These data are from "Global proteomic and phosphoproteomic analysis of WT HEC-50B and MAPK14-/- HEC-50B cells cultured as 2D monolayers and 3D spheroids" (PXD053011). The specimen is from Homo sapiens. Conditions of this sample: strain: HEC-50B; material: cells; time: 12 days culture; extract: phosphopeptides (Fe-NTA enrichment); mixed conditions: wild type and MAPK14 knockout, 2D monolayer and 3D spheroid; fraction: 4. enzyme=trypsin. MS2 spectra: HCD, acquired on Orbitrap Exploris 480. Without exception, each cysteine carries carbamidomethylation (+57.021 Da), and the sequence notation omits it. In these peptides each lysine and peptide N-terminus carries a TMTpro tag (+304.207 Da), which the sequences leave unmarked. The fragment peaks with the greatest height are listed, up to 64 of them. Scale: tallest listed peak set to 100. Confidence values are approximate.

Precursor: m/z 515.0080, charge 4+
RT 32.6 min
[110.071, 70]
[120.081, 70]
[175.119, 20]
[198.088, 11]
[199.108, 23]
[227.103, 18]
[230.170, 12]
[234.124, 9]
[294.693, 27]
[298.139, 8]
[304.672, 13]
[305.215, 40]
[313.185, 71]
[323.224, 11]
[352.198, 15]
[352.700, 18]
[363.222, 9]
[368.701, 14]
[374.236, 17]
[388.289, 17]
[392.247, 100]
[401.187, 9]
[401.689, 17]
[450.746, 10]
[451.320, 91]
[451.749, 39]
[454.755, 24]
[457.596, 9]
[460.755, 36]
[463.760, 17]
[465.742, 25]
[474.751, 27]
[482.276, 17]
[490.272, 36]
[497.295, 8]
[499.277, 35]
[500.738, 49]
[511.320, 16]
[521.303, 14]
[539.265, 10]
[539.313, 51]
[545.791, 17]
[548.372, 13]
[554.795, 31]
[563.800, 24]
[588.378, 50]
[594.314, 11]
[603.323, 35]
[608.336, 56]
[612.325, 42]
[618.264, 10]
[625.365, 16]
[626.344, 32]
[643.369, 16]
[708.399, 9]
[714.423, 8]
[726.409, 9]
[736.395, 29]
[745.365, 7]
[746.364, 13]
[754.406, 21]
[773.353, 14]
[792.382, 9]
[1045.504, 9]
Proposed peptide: SFSQPEAGGS[Phospho]HHK [leaning, 70%]; alternatively SFS[Phospho]QPEAGGSHHK [doubtful, 30%]
Taxon: Homo sapiens; Neutral mass: 2056.003 Da
Peaks accounted for, taking the likeliest candidate:
392.247: b1
451.320: y1
120.081: imm F
110.071: imm H
608.336: b3-H2O
539.313: b2
588.378: y2
305.215: tag ion
490.272: y7-H3PO4++
603.323: y9-H3PO4++
626.344: b3
554.795: y8-H3PO4++
736.395: b4-H2O
294.693: y2++
454.755: y6-H3PO4++
199.108: internal PE-CO
754.406: b4
227.103: internal PE
511.320: a2
521.303: b2-H2O
539.265: y7++
726.409: a4
363.222: y3++
298.139: internal PEA